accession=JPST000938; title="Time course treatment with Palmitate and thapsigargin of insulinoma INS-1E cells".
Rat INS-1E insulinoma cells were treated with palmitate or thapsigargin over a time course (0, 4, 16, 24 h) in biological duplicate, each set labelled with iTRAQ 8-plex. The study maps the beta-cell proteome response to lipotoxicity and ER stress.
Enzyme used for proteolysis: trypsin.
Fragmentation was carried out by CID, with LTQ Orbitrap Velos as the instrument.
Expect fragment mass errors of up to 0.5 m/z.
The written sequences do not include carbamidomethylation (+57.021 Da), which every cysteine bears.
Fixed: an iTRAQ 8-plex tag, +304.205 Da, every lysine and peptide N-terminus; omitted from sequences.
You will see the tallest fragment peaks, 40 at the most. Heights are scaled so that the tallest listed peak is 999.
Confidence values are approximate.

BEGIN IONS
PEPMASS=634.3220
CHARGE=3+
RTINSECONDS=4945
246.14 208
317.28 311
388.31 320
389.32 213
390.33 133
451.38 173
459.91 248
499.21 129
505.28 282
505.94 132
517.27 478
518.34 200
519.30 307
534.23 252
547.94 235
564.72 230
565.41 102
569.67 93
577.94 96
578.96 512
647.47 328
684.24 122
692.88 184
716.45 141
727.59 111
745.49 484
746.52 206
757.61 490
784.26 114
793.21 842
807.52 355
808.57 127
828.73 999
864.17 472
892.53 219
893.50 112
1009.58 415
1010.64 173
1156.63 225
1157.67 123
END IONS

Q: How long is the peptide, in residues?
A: Residue count: 14.

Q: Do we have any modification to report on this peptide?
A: The answer is yes: oxidation on W6.

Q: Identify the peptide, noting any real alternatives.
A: TGALCW(+15.99)FLDEAAAR [highly likely, 90%]

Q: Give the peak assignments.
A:
246.14  y2
317.28  y3
388.31  y4
517.27  y5
745.49  y7
892.53  y8
547.94  y9²⁺
647.47  b4
807.52  b5
1009.58  b6
505.28  b6²⁺
1156.63  b7
578.96  b7²⁺
692.88  b9²⁺
757.61  b10²⁺
793.21  b11²⁺
828.73  b12²⁺
864.17  b13²⁺
684.24  y11²⁺ or b9-H2O²⁺
518.34  y5 13C
746.52  y7 13C
808.57  b5 13C
893.50  y8 13C
1010.64  b6 13C
1157.67  b7 13C

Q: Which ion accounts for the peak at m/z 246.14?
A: m/z 246.14 is due to y2, that is, the last 2 residues (AR), charge 1+.